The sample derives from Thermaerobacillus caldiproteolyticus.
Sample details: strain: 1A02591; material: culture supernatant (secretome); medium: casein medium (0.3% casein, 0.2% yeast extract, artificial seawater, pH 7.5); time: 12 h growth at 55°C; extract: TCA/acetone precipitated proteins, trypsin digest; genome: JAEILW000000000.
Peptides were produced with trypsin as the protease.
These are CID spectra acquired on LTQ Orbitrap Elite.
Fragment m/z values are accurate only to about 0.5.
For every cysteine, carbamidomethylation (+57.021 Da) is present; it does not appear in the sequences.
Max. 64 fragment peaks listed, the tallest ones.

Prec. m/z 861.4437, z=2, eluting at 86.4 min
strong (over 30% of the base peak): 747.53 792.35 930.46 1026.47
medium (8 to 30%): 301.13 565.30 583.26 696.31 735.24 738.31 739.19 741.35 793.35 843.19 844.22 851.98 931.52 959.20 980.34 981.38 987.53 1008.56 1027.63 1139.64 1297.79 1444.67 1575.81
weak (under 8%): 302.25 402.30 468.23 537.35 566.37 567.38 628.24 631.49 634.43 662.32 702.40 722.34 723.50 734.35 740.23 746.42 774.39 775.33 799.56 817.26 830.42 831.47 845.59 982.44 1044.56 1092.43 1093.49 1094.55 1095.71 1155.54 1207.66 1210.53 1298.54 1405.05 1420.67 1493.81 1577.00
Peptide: DIPVSAIYAGTNEIMK, 0.99
Intensity explained: 61%
Bond coverage: 10 of 15
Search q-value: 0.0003
Protein: Acyl-[acyl-carrier-protein] dehydrogenase MbtN (HNR31_003426, A0A7W0C004)
Position in protein: 357-372
Neutral mass: 1720.873 Da
Order taken from the database: D1-I2, P3-V4, Y8-A9, N12-I14
Peak annotations: 565.30 b6-H2O; 583.26 b6; 634.43 y5; 696.31 b7; 735.24 y6; 738.31 y14-H2O^2; 747.53 y14^2; 774.39 y7-H2O; 792.35 y7; 793.35 y7 isotope; 831.47 a8; 930.46 b9; 931.52 b9 isotope; 987.53 b10; 1026.47 y9; 1027.63 y9 isotope; 1139.64 y10; 1210.53 y11; 1297.79 y12; 1444.67 b14; 1493.81 y14; 1575.81 b15; 1577.00 b15 isotope